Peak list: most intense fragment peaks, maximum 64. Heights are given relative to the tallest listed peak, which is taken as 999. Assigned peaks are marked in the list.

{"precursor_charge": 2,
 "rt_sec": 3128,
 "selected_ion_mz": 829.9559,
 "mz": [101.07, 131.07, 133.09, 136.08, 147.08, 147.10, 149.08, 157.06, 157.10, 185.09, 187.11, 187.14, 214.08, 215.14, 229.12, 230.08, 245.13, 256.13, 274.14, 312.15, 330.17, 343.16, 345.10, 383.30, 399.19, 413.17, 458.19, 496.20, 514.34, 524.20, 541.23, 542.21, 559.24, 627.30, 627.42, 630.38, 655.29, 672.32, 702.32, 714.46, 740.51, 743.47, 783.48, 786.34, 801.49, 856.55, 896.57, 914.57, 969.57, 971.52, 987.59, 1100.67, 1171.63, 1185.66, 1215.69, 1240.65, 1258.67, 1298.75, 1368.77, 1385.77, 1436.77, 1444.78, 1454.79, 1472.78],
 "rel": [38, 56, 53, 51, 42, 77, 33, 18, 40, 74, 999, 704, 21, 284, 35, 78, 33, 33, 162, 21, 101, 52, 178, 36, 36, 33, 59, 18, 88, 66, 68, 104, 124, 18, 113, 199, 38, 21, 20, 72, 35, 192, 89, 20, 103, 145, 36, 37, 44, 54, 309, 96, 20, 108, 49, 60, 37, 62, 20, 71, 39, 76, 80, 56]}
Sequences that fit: none found
Precursor neutral mass: 1657.897 Da

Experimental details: Material from Sus scrofa domesticus was analysed. Sample details: material: mature oocyte lysate; extract: RNA pull-down eluate. Digested with trypsin. MS used: Q Exactive HF.